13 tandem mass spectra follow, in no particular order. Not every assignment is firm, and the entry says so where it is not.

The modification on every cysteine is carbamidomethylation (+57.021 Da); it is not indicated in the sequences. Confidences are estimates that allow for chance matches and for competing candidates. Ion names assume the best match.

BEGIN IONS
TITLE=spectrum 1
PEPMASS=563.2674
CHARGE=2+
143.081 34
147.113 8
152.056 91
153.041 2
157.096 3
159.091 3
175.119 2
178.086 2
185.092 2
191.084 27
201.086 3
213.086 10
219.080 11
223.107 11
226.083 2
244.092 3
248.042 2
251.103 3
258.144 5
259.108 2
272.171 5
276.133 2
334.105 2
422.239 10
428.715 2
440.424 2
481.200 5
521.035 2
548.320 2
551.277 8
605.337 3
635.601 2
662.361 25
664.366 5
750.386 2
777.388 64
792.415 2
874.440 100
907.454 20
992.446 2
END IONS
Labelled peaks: 147.113 = y(1) +K; 422.239 = y(3) +FQ; 551.277 = y(4) +E; 664.366 = y(5) +I; 792.415 = y(6) +Q; 907.454 = y(7) +D; 219.080 = b(2) +SM; 334.105 = b(3) +D; 258.144 = y(2)-NH3; 191.084 = a(2)
Call: SMDQIEFQK (99%)
Elemental formula: C48H76N12O17S
Explained intensity: 20%

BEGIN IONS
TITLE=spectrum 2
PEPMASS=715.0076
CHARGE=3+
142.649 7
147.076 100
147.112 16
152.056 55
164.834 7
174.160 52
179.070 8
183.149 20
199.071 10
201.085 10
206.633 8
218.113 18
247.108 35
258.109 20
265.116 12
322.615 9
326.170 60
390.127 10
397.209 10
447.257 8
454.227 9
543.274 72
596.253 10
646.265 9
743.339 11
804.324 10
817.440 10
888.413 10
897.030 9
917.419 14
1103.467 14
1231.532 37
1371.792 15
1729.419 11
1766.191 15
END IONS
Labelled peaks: 147.076 = y(1) +Q; 218.113 = y(2) +A; 543.274 = y(5) +PID; 646.265 = b(5); 804.324 = b(7) +SA; 917.419 = b(8) +L; 1103.467 = b(10) +GE; 1231.532 = b(12) +AG; 201.085 = y(2)-NH3; 258.109 = int GEA; 326.170 = int PID; 397.209 = int PIDA; 454.227 = int QPID
Call: VDRCDSALGEAGLGAQPIDAQ (90%)
Elemental formula: C87H143N27O34S
Explained intensity: 52%
Cleavage: one end was not made by the enzyme

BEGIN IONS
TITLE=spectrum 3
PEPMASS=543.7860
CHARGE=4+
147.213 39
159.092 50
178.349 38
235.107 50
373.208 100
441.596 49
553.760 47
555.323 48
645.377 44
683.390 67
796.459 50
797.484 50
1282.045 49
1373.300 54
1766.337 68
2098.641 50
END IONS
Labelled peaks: 555.323 = y(5); 683.390 = y(6) +Q; 796.459 = y(7) +L; 235.107 = b(2) +FS
Call: FSDNSRQDALQLLQSAIHK via the M+1 peak (60%) or something unlisted (40%)

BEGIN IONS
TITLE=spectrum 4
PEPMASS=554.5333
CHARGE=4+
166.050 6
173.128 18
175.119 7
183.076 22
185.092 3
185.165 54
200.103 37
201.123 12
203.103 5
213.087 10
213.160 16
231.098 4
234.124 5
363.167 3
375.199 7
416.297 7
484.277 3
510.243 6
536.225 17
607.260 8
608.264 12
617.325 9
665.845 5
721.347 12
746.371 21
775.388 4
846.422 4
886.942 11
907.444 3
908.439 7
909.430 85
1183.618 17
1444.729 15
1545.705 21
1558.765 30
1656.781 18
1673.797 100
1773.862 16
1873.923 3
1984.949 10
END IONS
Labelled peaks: 416.297 = y(3) +IRK; 484.277 = y(7)(2+); 1183.618 = y(9) +SE; 665.845 = y(10)(2+) +F; 1444.729 = y(11) +N; 1558.765 = y(12) +N; 1673.797 = y(13) +N[+0.9840]; 886.942 = y(14)(2+) +V; 1873.923 = y(15) +T; 213.160 = b(2) +LV; 1656.781 = y(13)-NH3; 1984.949 = y(16)-H2O; 185.165 = a(2); 173.128 = int TV-CO; 201.123 = int TV; 203.103 = int ET-CO; 213.087 = int ET-H2O; 231.098 = int ET; 510.243 = int SERH
Call: LVETVN[+0.9840]NNFSERHEEIRK (75%) or LVETVNN[+0.9840]NFSERHEEIRK (20%)
The fragments leave the site open.

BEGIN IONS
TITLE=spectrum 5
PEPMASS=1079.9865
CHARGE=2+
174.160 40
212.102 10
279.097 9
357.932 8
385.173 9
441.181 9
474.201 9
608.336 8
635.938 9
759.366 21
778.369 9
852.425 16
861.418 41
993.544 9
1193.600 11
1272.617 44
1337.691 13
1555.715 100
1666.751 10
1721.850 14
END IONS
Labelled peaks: 759.366 = y(6); 1272.617 = y(11); 1555.715 = y(14) +PDA; 778.369 = y(14)(2+); 212.102 = b(2) +NP; 474.201 = b(4) +FD; 1666.751 = y(15)-H2O; 385.173 = int DAPT
Call: NPFDEPDAPTDVTPVDWDK via the M+1 peak (90%)
Elemental formula: C96H136N22O35
Explained intensity: 53%

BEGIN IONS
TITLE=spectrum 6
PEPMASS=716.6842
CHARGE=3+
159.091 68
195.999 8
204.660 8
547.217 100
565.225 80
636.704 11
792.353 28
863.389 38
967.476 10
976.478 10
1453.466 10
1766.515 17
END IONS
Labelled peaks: 792.353 = y(6); 863.389 = y(7) +A; 976.478 = y(8) +L; 967.476 = b(9)-H2O; 159.091 = W immonium
Call: LGWGHFSTVWLAWDTQDK via the M+1 peak (60%) or something unlisted (40%)

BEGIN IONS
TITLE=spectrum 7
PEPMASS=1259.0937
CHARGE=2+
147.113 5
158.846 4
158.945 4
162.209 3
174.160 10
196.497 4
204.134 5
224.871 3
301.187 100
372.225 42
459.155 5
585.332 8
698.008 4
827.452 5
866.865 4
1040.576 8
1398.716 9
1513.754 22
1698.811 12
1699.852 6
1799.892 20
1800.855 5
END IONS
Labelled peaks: 147.113 = y(1) +K; 204.134 = y(2) +G; 301.187 = y(3) +P; 372.225 = y(4) +A; 585.332 = y(6) +NV; 827.452 = y(8) +EI; 1040.576 = y(10) +NV; 1398.716 = y(14); 1513.754 = y(15) +N[+0.9840]; 1698.811 = y(17) +GQ; 1799.892 = y(18) +T; 459.155 = b(4)-H2O
Call: EEMSQLTGQN[+0.9840]SGDVNVEINVAPGK (85%) or something unlisted (15%)
Elemental formula: C103H169N29O42S
Explained intensity: 84%

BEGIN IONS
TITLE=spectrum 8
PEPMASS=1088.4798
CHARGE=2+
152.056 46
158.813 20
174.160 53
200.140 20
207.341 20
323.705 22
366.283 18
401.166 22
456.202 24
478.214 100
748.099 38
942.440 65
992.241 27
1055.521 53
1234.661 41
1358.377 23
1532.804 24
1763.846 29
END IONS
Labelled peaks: 478.214 = y(4); 942.440 = y(8); 1055.521 = y(9) +I; 200.140 = a(2)
Call: NLQM[+15.9949]NDSCAAISTYLN[+0.9840]SEK (50%) or something unlisted (50%)

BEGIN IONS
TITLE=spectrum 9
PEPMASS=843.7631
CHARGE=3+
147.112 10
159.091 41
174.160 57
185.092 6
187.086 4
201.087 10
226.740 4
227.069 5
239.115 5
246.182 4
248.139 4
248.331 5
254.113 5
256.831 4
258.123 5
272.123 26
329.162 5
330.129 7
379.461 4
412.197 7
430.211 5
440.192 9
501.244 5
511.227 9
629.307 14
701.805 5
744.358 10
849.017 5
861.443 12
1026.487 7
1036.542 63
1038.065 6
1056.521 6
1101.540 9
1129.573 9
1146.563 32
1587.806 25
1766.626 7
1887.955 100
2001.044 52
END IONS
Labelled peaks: 147.112 = y(1) +K; 246.182 = y(2) +V; 861.443 = y(7); 1587.806 = y(14); 1887.955 = y(17) +SNV; 2001.044 = y(18) +I; 1036.542 = y(19)(2+) +A; 1129.573 = y(20)(2+) +W; 201.087 = b(2) +EA; 272.123 = b(3) +A; 254.113 = b(3)-H2O; 440.192 = b(4)-H2O; 511.227 = b(5)-H2O; 1026.487 = b(10)-NH3; 258.123 = int AW; 329.162 = int AAW; 159.091 = W immonium
Call: EAAWAISNVTISGRPN[+0.9840]QVEQMVK (65%) or EAAWAISN[+0.9840]VTISGRPNQVEQMVK (10%) or something unlisted (25%)
The fragments leave the site open.

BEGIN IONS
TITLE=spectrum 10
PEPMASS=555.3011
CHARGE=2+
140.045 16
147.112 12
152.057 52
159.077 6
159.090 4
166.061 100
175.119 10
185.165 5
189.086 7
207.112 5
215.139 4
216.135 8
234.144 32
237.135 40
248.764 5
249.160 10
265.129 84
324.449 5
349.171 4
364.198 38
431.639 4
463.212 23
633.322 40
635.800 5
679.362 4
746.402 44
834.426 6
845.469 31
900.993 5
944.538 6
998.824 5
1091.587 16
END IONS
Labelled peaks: 147.112 = y(1) +K; 234.144 = y(2) +S; 349.171 = y(3) +D; 463.212 = y(4) +N; 633.322 = y(6) +GI; 746.402 = y(7) +L; 845.469 = y(8) +V; 944.538 = y(9) +V; 166.061 = b(1) +[+27.9949]-H; 265.129 = b(2) +V; 364.198 = b(3) +V; 216.135 = y(2)-H2O; 237.135 = a(2)
Call: [+27.9949]-HVVLGINDSK (90%)
Elemental formula: C48H80N14O16
Explained intensity: 73%

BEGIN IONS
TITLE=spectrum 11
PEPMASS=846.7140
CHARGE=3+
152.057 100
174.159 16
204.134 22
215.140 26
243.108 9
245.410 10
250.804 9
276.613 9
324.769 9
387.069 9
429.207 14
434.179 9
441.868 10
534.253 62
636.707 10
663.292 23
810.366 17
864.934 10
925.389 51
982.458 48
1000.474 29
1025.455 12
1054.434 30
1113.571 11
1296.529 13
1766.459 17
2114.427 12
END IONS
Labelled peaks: 204.134 = y(2) +GK; 534.253 = y(6); 663.292 = y(7) +E; 810.366 = y(8) +F; 925.389 = y(9) +D; 1054.434 = y(10) +E; 1296.529 = y(13) +GGQ; 1000.474 = b(8); 429.207 = y(5)-H2O; 982.458 = b(8)-H2O; 215.140 = a(2); 243.108 = int GGQ
Call: EIETYHNLLEGGQEDFESS[+27.9949]GAGK (20%) or EIETYHNLLEGGQEDFES[+27.9949]SGAGK (15%) or something unlisted (65%)
The fragments leave the site open.

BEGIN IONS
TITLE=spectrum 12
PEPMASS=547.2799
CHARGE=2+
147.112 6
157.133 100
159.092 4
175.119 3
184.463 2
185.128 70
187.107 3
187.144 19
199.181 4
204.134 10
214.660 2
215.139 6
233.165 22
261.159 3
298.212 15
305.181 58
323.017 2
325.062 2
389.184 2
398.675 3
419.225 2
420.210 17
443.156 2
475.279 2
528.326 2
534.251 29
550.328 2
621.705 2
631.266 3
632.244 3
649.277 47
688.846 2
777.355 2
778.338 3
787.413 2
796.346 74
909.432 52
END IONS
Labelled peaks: 147.112 = y(1) +K; 204.134 = y(2) +G; 305.181 = y(3) +T; 420.210 = y(4) +N[+0.9840]; 534.251 = y(5) +N; 649.277 = y(6) +D; 796.346 = y(7) +F; 398.675 = y(7)(2+); 909.432 = y(8) +L; 185.128 = b(2) +AL; 298.212 = b(3) +L; 187.107 = y(2)-NH3; 631.266 = y(6)-H2O; 778.338 = y(7)-H2O; 157.133 = a(2); 233.165 = int LF-CO; 261.159 = int LF
Call: ALLFDNN[+0.9840]TGK (85%) or ALLFDN[+0.9840]NTGK (10%)
The fragments leave the site open.
Elemental formula: C48H76N12O17
Explained intensity: 88%

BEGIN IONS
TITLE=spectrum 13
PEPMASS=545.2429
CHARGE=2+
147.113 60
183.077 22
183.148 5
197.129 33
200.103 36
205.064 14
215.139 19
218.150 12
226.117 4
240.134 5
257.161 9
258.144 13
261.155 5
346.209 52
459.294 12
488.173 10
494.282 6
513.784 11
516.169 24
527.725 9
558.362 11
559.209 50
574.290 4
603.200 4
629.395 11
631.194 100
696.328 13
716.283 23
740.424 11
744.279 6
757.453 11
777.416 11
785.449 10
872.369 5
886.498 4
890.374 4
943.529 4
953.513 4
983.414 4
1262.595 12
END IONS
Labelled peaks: 147.113 = y(1) +K; 346.209 = y(3) +AQ; 459.294 = y(4) +I; 200.103 = b(2) +AQ; 516.169 = b(4) +YE[+23.9581]; 631.194 = b(5) +D; 744.279 = b(6) +I; 257.161 = y(2)-H2O; 258.144 = y(2)-NH3; 872.369 = y(7)-H2O; 183.077 = b(2)-NH3; 488.173 = a(4); 603.200 = a(5); 716.283 = a(6)
Call: AQYEDIAQK plus an aluminium ion in place of three protons (+23.958 Da), site not determined (90%)

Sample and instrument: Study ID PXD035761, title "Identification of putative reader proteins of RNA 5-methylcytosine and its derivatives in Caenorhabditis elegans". This one is from Caenorhabditis elegans. Proteins were subjected to digestion with trypsin. Run on Q Exactive. Note that fragments of known charge are reported as if singly charged.